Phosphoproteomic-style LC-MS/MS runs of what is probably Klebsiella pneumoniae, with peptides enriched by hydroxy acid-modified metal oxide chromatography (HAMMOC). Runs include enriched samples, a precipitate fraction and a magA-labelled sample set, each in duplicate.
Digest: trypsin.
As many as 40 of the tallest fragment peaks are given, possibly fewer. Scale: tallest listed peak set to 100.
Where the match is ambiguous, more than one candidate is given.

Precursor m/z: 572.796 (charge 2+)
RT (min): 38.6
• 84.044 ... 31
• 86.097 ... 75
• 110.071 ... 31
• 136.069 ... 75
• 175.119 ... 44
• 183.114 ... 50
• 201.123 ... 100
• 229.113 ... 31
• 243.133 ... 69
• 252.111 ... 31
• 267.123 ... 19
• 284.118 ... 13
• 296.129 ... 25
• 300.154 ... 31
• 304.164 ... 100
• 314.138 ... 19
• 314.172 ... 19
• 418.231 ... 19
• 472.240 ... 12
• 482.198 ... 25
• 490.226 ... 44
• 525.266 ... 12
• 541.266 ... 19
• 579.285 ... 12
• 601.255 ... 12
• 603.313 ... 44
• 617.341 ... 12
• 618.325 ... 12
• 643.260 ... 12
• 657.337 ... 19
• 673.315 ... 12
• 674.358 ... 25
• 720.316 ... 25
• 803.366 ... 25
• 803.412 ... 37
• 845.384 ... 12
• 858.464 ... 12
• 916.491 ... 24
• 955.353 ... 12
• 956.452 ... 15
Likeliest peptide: EVLEALADER
ID confidence: 99%
PTMs: none | Formula: C48H81N13O19 | Calculated monoisotopic mass: 1143.5772 Da | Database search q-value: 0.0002 | Precursor neutral mass: 1143.577 Da
Fragment assignments:
• 84.044 ... 31 <E-H2O immonium>
• 86.097 ... 75 <L/I immonium>
• 110.071 ... 31 <?>
• 136.069 ... 75 <?>
• 175.119 ... 44 <y1>
• 183.114 ... 50 <?>
• 201.123 ... 100 <a2>
• 229.113 ... 31 <b2>
• 243.133 ... 69 <int LE>
• 252.111 ... 31 <?>
• 267.123 ... 19 <?>
• 284.118 ... 13 <?>
• 296.129 ... 25 <?>
• 300.154 ... 31 <int LAD>
• 304.164 ... 100 <y2>
• 314.138 ... 19 <?>
• 314.172 ... 19 <int LEA>
• 418.231 ... 19 <?>
• 472.240 ... 12 <?>
• 482.198 ... 25 <?>
• 490.226 ... 44 <y4>
• 525.266 ... 12 <?>
• 541.266 ... 19 <?>
• 579.285 ... 12 <?>
• 601.255 ... 12 <?>
• 603.313 ... 44 <y5>
• 617.341 ... 12 <?>
• 618.325 ... 12 <?>
• 643.260 ... 12 <?>
• 657.337 ... 19 <y6-NH3>
• 673.315 ... 12 <?>
• 674.358 ... 25 <y6>
• 720.316 ... 25 <?>
• 803.366 ... 25 <y7>
• 803.412 ... 37 <?>
• 845.384 ... 12 <?>
• 858.464 ... 12 <?>
• 916.491 ... 24 <y8>
• 955.353 ... 12 <?>
• 956.452 ... 15 <?>